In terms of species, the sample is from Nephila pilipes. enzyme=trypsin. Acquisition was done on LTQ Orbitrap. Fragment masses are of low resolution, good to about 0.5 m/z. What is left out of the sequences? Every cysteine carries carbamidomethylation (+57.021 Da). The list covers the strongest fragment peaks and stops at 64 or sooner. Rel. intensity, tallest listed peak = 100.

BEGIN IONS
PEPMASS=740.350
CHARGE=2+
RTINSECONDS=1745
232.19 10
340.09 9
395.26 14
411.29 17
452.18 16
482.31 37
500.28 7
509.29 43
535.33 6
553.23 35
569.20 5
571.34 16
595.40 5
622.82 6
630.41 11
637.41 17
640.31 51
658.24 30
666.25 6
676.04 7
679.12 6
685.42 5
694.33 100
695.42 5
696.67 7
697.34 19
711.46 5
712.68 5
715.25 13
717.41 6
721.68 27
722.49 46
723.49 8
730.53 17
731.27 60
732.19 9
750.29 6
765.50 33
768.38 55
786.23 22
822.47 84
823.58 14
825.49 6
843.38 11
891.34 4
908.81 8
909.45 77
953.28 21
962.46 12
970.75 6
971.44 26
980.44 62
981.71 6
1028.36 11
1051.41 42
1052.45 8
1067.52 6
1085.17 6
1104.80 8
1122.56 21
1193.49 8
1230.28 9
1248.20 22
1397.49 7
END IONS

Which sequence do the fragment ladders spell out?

For the precursor at m/z 740.350 in charge state 2+, the neutral mass is 1478.685 Da.

y-ion series, C-terminus onward, starting at 19.018 (water plus a proton):
y2 232.19: +213.17 = a gap, perhaps G + R, or N + V
y3 395.26: +163.07 = Y
y4 452.18: +56.92 = G
y5 509.29: +57.11 = G
y6 637.41: +128.12 = K/Q
y7 694.33: +56.92 = G
y8 765.50: +71.17 = A
y9 822.47: +56.97 = G
y10 909.45: +86.98 = S
y11 980.44: +70.99 = A
y12 1051.41: +70.97 = A
y13 1122.56: +71.15 = A
y14 1193.49: +70.93 = A
Delta mass, final y ion to intact peptide (MH+): 286.20 = residues left unassigned

The b-ion series, read from the N-terminus, with a start of 1.007 (one proton):
b? 500.28: +499.27 = residues left unassigned
b? 571.34: +71.06 = A
b? 658.24: +86.90 = S
b? 715.25: +57.01 = G
b? 786.23: +70.98 = A
b? 843.38: +57.15 = G
b? 971.44: +128.06 = K/Q
b? 1028.36: +56.92 = G

Reading, N- to C-terminus: <286.20>AAAASGAG(K/Q)GGY<213.17> (unresolved stretches are given as masses).

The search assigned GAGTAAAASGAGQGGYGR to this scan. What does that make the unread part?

GAGT accounts for the 286.20 gap (calc. 286.128).
GR accounts for the 213.17 gap (calc. 213.123).
The peptide's calculated mass is 1478.686 Da.

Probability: 99%
Marked peaks: 232.19 y2; 395.26 y3; 452.18 y4; 509.29 y5; 637.41 y6; 694.33 y7; 765.50 y8; 822.47 y9; 909.45 y10; 980.44 y11; 1051.41 y12; 1122.56 y13; 1193.49 y14; 500.28 b7; 571.34 b8; 658.24 b9; 715.25 b10; 786.23 b11; 843.38 b12; 971.44 b13; 1028.36 b14; 891.34 y10-H2O; 962.46 y11-H2O; 340.09 b5-H2O; 411.29 b6-H2O; 482.31 b7-H2O; 553.23 b8-H2O; 640.31 b9-H2O; 697.34 b10-H2O; 768.38 b11-H2O; 825.49 b12-H2O; 953.28 b13-H2O; 1067.52 b15-H2O; 630.41 a9; 731.27 precursor-H2O^2+; 695.42 y7 iso1; 823.58 y9 iso1; 1052.45 y12 iso1